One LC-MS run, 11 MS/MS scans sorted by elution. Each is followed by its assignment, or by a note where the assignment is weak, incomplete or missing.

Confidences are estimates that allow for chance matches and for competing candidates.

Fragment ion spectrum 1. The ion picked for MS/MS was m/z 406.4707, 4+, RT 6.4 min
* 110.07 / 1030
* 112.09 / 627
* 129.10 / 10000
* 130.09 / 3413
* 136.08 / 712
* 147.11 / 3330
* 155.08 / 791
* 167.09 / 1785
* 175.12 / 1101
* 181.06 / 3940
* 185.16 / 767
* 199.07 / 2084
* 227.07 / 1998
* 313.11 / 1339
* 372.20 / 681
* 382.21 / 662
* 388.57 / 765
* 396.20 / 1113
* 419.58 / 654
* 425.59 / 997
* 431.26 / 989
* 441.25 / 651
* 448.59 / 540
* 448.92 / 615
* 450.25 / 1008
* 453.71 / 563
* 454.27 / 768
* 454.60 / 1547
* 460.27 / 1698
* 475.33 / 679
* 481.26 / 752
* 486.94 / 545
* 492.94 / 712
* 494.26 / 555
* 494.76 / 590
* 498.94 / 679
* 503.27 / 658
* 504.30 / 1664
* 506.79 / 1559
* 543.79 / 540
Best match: EDSQRPGAH[+57.0215]LTVKK
Match probability: 35%
Alternatives: something unlisted (prob. 65%)
Peaks accounted for:
* 110.07 / 1030 imm H
* 112.09 / 627 imm R-NH3
* 129.10 / 10000 y1-H2O
* 130.09 / 3413 y1-NH3
* 136.08 / 712 unknown
* 147.11 / 3330 y1
* 155.08 / 791 unknown
* 167.09 / 1785 unknown
* 175.12 / 1101 unknown
* 181.06 / 3940 unknown
* 185.16 / 767 unknown
* 199.07 / 2084 unknown
* 227.07 / 1998 b2-H2O
* 313.11 / 1339 unknown
* 372.20 / 681 internal-SQR
* 382.21 / 662 unknown
* 388.57 / 765 y10(3+)
* 396.20 / 1113 unknown
* 419.58 / 654 unknown
* 425.59 / 997 unknown
* 431.26 / 989 y11(3+)
* 441.25 / 651 unknown
* 448.59 / 540 unknown
* 448.92 / 615 unknown
* 450.25 / 1008 unknown
* 453.71 / 563 unknown
* 454.27 / 768 unknown
* 454.60 / 1547 unknown
* 460.27 / 1698 y12(3+)
* 475.33 / 679 y4
* 481.26 / 752 unknown
* 486.94 / 545 unknown
* 492.94 / 712 unknown
* 494.26 / 555 unknown
* 494.76 / 590 unknown
* 498.94 / 679 unknown
* 503.27 / 658 unknown
* 504.30 / 1664 y9(2+)
* 506.79 / 1559 unknown
* 543.79 / 540 unknown

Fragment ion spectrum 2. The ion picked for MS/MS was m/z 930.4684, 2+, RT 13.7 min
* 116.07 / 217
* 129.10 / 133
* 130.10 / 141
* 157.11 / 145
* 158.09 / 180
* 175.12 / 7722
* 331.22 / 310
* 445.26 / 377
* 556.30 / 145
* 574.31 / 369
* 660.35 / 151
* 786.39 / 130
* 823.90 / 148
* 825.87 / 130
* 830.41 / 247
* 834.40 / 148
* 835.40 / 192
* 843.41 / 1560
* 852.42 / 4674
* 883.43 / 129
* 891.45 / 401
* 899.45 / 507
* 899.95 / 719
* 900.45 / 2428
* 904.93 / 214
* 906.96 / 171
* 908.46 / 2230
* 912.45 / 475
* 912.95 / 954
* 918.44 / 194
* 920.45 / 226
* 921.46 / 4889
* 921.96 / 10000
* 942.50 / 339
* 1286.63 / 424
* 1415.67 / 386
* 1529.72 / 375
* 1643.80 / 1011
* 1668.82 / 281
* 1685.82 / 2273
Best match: no peptide assigned

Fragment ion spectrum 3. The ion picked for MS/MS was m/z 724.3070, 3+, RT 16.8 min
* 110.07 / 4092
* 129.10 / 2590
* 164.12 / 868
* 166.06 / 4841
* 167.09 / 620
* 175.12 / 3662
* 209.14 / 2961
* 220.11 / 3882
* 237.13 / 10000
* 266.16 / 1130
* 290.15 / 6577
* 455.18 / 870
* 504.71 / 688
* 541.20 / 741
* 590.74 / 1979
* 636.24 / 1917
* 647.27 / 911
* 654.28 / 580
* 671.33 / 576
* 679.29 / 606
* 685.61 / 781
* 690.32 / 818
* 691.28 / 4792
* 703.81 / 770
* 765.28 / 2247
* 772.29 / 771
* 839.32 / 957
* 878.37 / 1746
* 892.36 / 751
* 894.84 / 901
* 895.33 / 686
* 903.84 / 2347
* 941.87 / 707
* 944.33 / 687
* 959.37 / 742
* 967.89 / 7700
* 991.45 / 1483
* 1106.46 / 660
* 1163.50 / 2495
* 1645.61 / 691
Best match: VHKEC[+57.0215]C[+57.0215]H[+57.0215]GDLLEC[+57.0215]ADDR
Match probability: 75%
Alternatives: something unlisted (prob. 25%)
Peaks accounted for:
* 110.07 / 4092 imm H
* 129.10 / 2590 unknown
* 164.12 / 868 unknown
* 166.06 / 4841 unknown
* 167.09 / 620 unknown
* 175.12 / 3662 y1
* 209.14 / 2961 a2
* 220.11 / 3882 unknown
* 237.13 / 10000 b2
* 266.16 / 1130 internal-HK
* 290.15 / 6577 y2
* 455.18 / 870 unknown
* 504.71 / 688 b7(2+)
* 541.20 / 741 unknown
* 590.74 / 1979 b9(2+)
* 636.24 / 1917 y5
* 647.27 / 911 b10(2+)
* 654.28 / 580 unknown
* 671.33 / 576 unknown
* 679.29 / 606 y11(2+)
* 685.61 / 781 unknown
* 690.32 / 818 unknown
* 691.28 / 4792 y16(3+)
* 703.81 / 770 b11(2+)
* 765.28 / 2247 y6
* 772.29 / 771 unknown
* 839.32 / 957 y13(2+)
* 878.37 / 1746 y7
* 892.36 / 751 unknown
* 894.84 / 901 y14-H2O(2+)
* 895.33 / 686 y14-NH3(2+)
* 903.84 / 2347 y14(2+)
* 941.87 / 707 unknown
* 944.33 / 687 unknown
* 959.37 / 742 y15-NH3(2+)
* 967.89 / 7700 y15(2+)
* 991.45 / 1483 y8
* 1106.46 / 660 y9
* 1163.50 / 2495 y10
* 1645.61 / 691 unknown

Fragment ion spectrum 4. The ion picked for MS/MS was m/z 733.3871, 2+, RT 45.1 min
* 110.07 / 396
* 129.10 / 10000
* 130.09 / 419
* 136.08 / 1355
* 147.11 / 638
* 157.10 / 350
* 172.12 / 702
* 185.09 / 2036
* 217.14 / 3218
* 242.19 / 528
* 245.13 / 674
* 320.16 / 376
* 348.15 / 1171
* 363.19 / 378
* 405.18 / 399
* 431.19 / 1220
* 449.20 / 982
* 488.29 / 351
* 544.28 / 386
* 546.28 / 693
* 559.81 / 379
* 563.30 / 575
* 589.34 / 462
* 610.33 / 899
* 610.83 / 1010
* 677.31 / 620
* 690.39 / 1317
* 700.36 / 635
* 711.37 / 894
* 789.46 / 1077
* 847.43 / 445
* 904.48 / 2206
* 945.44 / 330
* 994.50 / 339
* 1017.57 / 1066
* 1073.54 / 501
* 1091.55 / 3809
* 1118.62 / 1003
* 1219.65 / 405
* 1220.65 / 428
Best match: [+26.0157]-TGYTLDVTTGQRK
Match probability: 85%
Alternatives: something unlisted (prob. 15%)
Modified residues: an acetaldehyde adduct on the N-terminus; Mass error: +1.6 ppm
Peaks accounted for:
* 110.07 / 396 unknown
* 129.10 / 10000 y1-H2O
* 130.09 / 419 y1-NH3
* 136.08 / 1355 imm Y
* 147.11 / 638 y1
* 157.10 / 350 a2
* 172.12 / 702 unknown
* 185.09 / 2036 b2
* 217.14 / 3218 unknown
* 242.19 / 528 unknown
* 245.13 / 674 unknown
* 320.16 / 376 a3
* 348.15 / 1171 b3
* 363.19 / 378 unknown
* 405.18 / 399 unknown
* 431.19 / 1220 b4-H2O
* 449.20 / 982 b4
* 488.29 / 351 y4
* 544.28 / 386 b5-H2O
* 546.28 / 693 unknown
* 559.81 / 379 y10(2+)
* 563.30 / 575 unknown
* 589.34 / 462 y5
* 610.33 / 899 unknown
* 610.83 / 1010 unknown
* 677.31 / 620 b6
* 690.39 / 1317 y6
* 700.36 / 635 unknown
* 711.37 / 894 unknown
* 789.46 / 1077 y7
* 847.43 / 445 unknown
* 904.48 / 2206 y8
* 945.44 / 330 unknown
* 994.50 / 339 unknown
* 1017.57 / 1066 y9
* 1073.54 / 501 unknown
* 1091.55 / 3809 unknown
* 1118.62 / 1003 y10
* 1219.65 / 405 unknown
* 1220.65 / 428 unknown

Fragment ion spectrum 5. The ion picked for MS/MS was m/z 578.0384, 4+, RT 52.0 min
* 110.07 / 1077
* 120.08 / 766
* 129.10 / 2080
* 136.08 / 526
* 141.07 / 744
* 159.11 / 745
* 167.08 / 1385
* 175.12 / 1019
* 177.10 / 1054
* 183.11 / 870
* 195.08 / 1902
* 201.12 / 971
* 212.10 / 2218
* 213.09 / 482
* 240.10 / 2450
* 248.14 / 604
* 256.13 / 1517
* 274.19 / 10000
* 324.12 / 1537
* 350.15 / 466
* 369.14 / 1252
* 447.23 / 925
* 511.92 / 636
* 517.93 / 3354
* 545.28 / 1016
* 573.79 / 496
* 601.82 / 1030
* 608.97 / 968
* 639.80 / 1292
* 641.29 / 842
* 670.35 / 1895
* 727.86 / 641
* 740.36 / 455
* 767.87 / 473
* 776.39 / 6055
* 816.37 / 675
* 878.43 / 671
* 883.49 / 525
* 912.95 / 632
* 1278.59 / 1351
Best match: unknown

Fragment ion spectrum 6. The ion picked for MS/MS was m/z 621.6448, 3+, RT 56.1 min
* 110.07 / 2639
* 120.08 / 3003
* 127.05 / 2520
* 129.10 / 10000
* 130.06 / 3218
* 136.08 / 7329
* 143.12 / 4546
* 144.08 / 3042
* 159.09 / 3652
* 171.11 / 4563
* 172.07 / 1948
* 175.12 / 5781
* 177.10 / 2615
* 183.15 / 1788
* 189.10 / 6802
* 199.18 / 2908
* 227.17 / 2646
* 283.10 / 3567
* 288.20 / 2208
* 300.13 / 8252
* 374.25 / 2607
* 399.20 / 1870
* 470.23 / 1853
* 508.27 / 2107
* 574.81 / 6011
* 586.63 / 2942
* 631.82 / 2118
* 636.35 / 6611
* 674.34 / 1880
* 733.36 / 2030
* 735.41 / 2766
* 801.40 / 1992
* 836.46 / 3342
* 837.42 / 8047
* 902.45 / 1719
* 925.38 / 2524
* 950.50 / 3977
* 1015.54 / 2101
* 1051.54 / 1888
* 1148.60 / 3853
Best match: [+57.0215]-NQVAMNPTNTVFDAKR
Match probability: 90%
Modified residues: carbamidomethylation on the N-terminus; Molecular formula: C78H127N25O26S; Mass error: +1.1 ppm; Species: Homo sapiens
Peaks accounted for:
* 110.07 / 2639 unknown
* 120.08 / 3003 imm F
* 127.05 / 2520 unknown
* 129.10 / 10000 unknown
* 130.06 / 3218 unknown
* 136.08 / 7329 unknown
* 143.12 / 4546 internal-VA-CO
* 144.08 / 3042 a1
* 159.09 / 3652 unknown
* 171.11 / 4563 internal-VA
* 172.07 / 1948 b1
* 175.12 / 5781 y1
* 177.10 / 2615 unknown
* 183.15 / 1788 unknown
* 189.10 / 6802 unknown
* 199.18 / 2908 unknown
* 227.17 / 2646 unknown
* 283.10 / 3567 b2-NH3
* 288.20 / 2208 unknown
* 300.13 / 8252 b2
* 374.25 / 2607 y3
* 399.20 / 1870 b3
* 470.23 / 1853 b4
* 508.27 / 2107 unknown
* 574.81 / 6011 y10(2+)
* 586.63 / 2942 unknown
* 631.82 / 2118 y11(2+)
* 636.35 / 6611 y5
* 674.34 / 1880 unknown
* 733.36 / 2030 unknown
* 735.41 / 2766 y6
* 801.40 / 1992 unknown
* 836.46 / 3342 y7
* 837.42 / 8047 y15-H2O(2+)
* 902.45 / 1719 unknown
* 925.38 / 2524 unknown
* 950.50 / 3977 y8
* 1015.54 / 2101 unknown
* 1051.54 / 1888 y9
* 1148.60 / 3853 y10

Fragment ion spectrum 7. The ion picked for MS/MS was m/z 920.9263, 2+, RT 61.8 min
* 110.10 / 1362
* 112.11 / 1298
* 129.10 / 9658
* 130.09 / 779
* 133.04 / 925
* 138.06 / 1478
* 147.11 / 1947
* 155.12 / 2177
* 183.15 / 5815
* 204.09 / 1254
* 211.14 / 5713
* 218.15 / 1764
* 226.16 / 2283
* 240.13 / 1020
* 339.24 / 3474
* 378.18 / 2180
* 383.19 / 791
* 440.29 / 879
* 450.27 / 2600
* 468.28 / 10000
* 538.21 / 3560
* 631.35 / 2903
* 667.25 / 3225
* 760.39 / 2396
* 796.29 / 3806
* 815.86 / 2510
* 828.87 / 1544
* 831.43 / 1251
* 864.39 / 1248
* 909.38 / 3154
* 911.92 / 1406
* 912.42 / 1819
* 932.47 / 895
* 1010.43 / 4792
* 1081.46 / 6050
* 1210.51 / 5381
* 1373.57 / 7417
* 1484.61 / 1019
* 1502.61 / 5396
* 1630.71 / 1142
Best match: [+26.0157]-LAKEYEATLEEC[+57.0215]C[+57.0215]AK
Match probability: 75%
Alternatives: something unlisted (prob. 25%)
Peaks accounted for:
* 110.10 / 1362 unknown
* 112.11 / 1298 a1
* 129.10 / 9658 y1-H2O
* 130.09 / 779 y1-NH3
* 133.04 / 925 imm C(cam)
* 138.06 / 1478 unknown
* 147.11 / 1947 y1
* 155.12 / 2177 unknown
* 183.15 / 5815 a2
* 204.09 / 1254 unknown
* 211.14 / 5713 b2
* 218.15 / 1764 y2
* 226.16 / 2283 unknown
* 240.13 / 1020 unknown
* 339.24 / 3474 b3
* 378.18 / 2180 y3
* 383.19 / 791 unknown
* 440.29 / 879 a4
* 450.27 / 2600 b4-H2O
* 468.28 / 10000 b4
* 538.21 / 3560 y4
* 631.35 / 2903 b5
* 667.25 / 3225 y5
* 760.39 / 2396 b6
* 796.29 / 3806 y6
* 815.86 / 2510 y13(2+)
* 828.87 / 1544 unknown
* 831.43 / 1251 b7
* 864.39 / 1248 unknown
* 909.38 / 3154 y7
* 911.92 / 1406 p-H2O(2+)
* 912.42 / 1819 p-NH3(2+)
* 932.47 / 895 b8
* 1010.43 / 4792 y8
* 1081.46 / 6050 y9
* 1210.51 / 5381 y10
* 1373.57 / 7417 y11
* 1484.61 / 1019 y12-H2O
* 1502.61 / 5396 y12
* 1630.71 / 1142 y13

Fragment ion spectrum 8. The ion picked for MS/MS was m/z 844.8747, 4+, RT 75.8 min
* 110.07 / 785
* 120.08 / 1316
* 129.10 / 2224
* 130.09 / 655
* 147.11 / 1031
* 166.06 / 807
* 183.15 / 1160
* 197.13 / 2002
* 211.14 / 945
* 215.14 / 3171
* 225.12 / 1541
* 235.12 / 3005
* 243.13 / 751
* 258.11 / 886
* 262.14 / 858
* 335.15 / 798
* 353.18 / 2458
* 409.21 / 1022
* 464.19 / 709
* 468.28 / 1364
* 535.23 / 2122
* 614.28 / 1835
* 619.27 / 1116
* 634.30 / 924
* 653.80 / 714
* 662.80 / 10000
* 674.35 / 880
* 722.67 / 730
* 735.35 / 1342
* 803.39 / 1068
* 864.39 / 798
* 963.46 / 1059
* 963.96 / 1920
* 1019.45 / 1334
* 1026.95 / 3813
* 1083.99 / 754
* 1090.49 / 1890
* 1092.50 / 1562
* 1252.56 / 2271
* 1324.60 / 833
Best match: [+26.0157]-LAKEYEATLEEC[+57.0215]C[+57.0215]AKDDPHAC[+57.0215]YSTVFDK
Match probability: 40%
Alternatives: something unlisted (prob. 60%)
Peaks accounted for:
* 110.07 / 785 imm H
* 120.08 / 1316 imm F
* 129.10 / 2224 y1-H2O
* 130.09 / 655 y1-NH3
* 147.11 / 1031 y1
* 166.06 / 807 unknown
* 183.15 / 1160 a2
* 197.13 / 2002 internal-TL-H2O
* 211.14 / 945 b2
* 215.14 / 3171 internal-TL
* 225.12 / 1541 internal-LE-H2O
* 235.12 / 3005 internal-PH
* 243.13 / 751 internal-LE
* 258.11 / 886 unknown
* 262.14 / 858 y2
* 335.15 / 798 unknown
* 353.18 / 2458 unknown
* 409.21 / 1022 y3
* 464.19 / 709 unknown
* 468.28 / 1364 b4
* 535.23 / 2122 unknown
* 614.28 / 1835 y10(2+)
* 619.27 / 1116 unknown
* 634.30 / 924 unknown
* 653.80 / 714 y11-H2O(2+)
* 662.80 / 10000 y11(2+)
* 674.35 / 880 unknown
* 722.67 / 730 unknown
* 735.35 / 1342 unknown
* 803.39 / 1068 unknown
* 864.39 / 798 unknown
* 963.46 / 1059 unknown
* 963.96 / 1920 unknown
* 1019.45 / 1334 y8
* 1026.95 / 3813 b17(2+)
* 1083.99 / 754 unknown
* 1090.49 / 1890 y9
* 1092.50 / 1562 unknown
* 1252.56 / 2271 unknown
* 1324.60 / 833 y11

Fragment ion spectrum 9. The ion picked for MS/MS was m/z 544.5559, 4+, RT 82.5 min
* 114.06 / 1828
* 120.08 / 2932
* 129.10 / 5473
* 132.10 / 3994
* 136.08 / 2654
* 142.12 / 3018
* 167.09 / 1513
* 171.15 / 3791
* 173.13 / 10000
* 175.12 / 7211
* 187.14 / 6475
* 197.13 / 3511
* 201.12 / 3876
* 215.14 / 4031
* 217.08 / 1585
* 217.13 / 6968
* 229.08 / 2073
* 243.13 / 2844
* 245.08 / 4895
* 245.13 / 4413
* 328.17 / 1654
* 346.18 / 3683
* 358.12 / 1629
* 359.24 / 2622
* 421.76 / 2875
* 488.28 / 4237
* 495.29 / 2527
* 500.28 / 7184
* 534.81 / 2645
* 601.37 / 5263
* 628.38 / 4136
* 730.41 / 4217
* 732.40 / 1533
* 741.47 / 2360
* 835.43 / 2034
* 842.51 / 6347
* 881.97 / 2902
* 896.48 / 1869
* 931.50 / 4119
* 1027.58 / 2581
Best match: ITVVDALH[+57.0215]EIPVKKGEGAEL
Match probability: 35%
Alternatives: something unlisted (prob. 65%)
Peaks accounted for:
* 114.06 / 1828 unknown
* 120.08 / 2932 unknown
* 129.10 / 5473 unknown
* 132.10 / 3994 y1
* 136.08 / 2654 unknown
* 142.12 / 3018 unknown
* 167.09 / 1513 unknown
* 171.15 / 3791 unknown
* 173.13 / 10000 unknown
* 175.12 / 7211 unknown
* 187.14 / 6475 a2
* 197.13 / 3511 b2-H2O
* 201.12 / 3876 unknown
* 215.14 / 4031 b2
* 217.08 / 1585 unknown
* 217.13 / 6968 unknown
* 229.08 / 2073 unknown
* 243.13 / 2844 y2-H2O
* 245.08 / 4895 unknown
* 245.13 / 4413 unknown
* 328.17 / 1654 unknown
* 346.18 / 3683 unknown
* 358.12 / 1629 unknown
* 359.24 / 2622 unknown
* 421.76 / 2875 unknown
* 488.28 / 4237 unknown
* 495.29 / 2527 unknown
* 500.28 / 7184 unknown
* 534.81 / 2645 unknown
* 601.37 / 5263 unknown
* 628.38 / 4136 unknown
* 730.41 / 4217 unknown
* 732.40 / 1533 y13(2+)
* 741.47 / 2360 unknown
* 835.43 / 2034 unknown
* 842.51 / 6347 unknown
* 881.97 / 2902 y16(2+)
* 896.48 / 1869 unknown
* 931.50 / 4119 y17(2+)
* 1027.58 / 2581 y10

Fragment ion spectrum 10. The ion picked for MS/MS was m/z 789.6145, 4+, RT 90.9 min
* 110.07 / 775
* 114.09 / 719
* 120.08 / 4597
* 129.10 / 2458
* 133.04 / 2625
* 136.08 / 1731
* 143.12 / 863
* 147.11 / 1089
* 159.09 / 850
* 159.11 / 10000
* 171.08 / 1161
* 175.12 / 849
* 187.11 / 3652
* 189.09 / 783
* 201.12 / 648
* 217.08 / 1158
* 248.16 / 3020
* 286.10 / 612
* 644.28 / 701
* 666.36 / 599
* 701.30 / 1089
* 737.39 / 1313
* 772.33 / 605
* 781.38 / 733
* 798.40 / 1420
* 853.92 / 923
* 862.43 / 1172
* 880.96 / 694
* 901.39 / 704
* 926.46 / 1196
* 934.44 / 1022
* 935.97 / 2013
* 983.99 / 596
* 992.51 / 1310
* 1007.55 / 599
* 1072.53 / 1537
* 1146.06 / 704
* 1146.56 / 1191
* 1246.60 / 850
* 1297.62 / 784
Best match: SVTDC[+57.0215]TSNFC[+57.0215]LFQSNSK[+57.0215]DLLFRDDTK
Match probability: 30%
Alternatives: SVTDC[+57.0215]TSNFC[+57.0215]LFQSNSKD[+57.0215]LLFRDDTK (prob. 5%); something unlisted (prob. 65%)
Peaks accounted for (best match):
* 110.07 / 775 unknown
* 114.09 / 719 unknown
* 120.08 / 4597 imm F
* 129.10 / 2458 y1-H2O
* 133.04 / 2625 imm C(cam)
* 136.08 / 1731 unknown
* 143.12 / 863 unknown
* 147.11 / 1089 y1
* 159.09 / 850 unknown
* 159.11 / 10000 a2
* 171.08 / 1161 internal-TS-H2O
* 175.12 / 849 unknown
* 187.11 / 3652 b2
* 189.09 / 783 internal-TS
* 201.12 / 648 internal-VT
* 217.08 / 1158 internal-TD
* 248.16 / 3020 y2
* 286.10 / 612 unknown
* 644.28 / 701 unknown
* 666.36 / 599 unknown
* 701.30 / 1089 unknown
* 737.39 / 1313 unknown
* 772.33 / 605 unknown
* 781.38 / 733 y6
* 798.40 / 1420 y13(2+)
* 853.92 / 923 y14-NH3(2+)
* 862.43 / 1172 y14(2+)
* 880.96 / 694 unknown
* 901.39 / 704 unknown
* 926.46 / 1196 unknown
* 934.44 / 1022 unknown
* 935.97 / 2013 y15(2+)
* 983.99 / 596 y16-NH3(2+)
* 992.51 / 1310 y16(2+)
* 1007.55 / 599 y8
* 1072.53 / 1537 y17(2+)
* 1146.06 / 704 y18(2+)
* 1146.56 / 1191 y18(2+) isotope
* 1246.60 / 850 y20(2+)
* 1297.62 / 784 unknown

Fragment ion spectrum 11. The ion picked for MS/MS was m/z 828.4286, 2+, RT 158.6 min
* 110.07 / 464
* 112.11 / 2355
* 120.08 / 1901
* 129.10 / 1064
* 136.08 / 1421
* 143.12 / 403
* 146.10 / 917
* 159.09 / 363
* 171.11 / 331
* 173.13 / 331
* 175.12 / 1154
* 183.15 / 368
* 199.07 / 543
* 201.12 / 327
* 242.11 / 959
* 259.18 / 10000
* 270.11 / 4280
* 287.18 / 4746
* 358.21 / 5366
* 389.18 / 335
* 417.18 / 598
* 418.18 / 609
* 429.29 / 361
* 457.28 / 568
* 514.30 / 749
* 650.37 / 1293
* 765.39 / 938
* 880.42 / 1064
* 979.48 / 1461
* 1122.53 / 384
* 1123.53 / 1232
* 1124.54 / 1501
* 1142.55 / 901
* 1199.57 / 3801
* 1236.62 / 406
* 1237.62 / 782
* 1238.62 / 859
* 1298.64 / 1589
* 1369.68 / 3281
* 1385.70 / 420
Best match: [+26.0157]-FIAVGYVDDTQFVR
Match probability: 85%
Alternatives: something unlisted (prob. 15%)
Modified residues: an acetaldehyde adduct on the N-terminus; Mass error: +4.3 ppm; Species: Homo sapiens
Peaks accounted for:
* 110.07 / 464 unknown
* 112.11 / 2355 unknown
* 120.08 / 1901 imm F
* 129.10 / 1064 unknown
* 136.08 / 1421 imm Y
* 143.12 / 403 internal-AV-CO
* 146.10 / 917 a1
* 159.09 / 363 unknown
* 171.11 / 331 internal-AV
* 173.13 / 331 unknown
* 175.12 / 1154 y1
* 183.15 / 368 unknown
* 199.07 / 543 unknown
* 201.12 / 327 unknown
* 242.11 / 959 unknown
* 259.18 / 10000 a2
* 270.11 / 4280 unknown
* 287.18 / 4746 b2
* 358.21 / 5366 b3
* 389.18 / 335 unknown
* 417.18 / 598 unknown
* 418.18 / 609 unknown
* 429.29 / 361 a4
* 457.28 / 568 b4
* 514.30 / 749 b5
* 650.37 / 1293 y5
* 765.39 / 938 y6
* 880.42 / 1064 y7
* 979.48 / 1461 y8
* 1122.53 / 384 unknown
* 1123.53 / 1232 unknown
* 1124.54 / 1501 y9-H2O
* 1142.55 / 901 y9
* 1199.57 / 3801 y10
* 1236.62 / 406 unknown
* 1237.62 / 782 unknown
* 1238.62 / 859 unknown
* 1298.64 / 1589 y11
* 1369.68 / 3281 y12
* 1385.70 / 420 unknown

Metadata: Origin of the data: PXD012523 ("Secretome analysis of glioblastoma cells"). Origin (species): Homo sapiens. The sample: strain: LN308 glioblastoma cell line; material: conditioned medium (secretome); medium: serum-free DMEM; extract: ethanol-precipitated proteins, tryptic digest. Protein digestion was performed with trypsin. For these measurements the instrument was Q Exactive and fragmentation was done by HCD.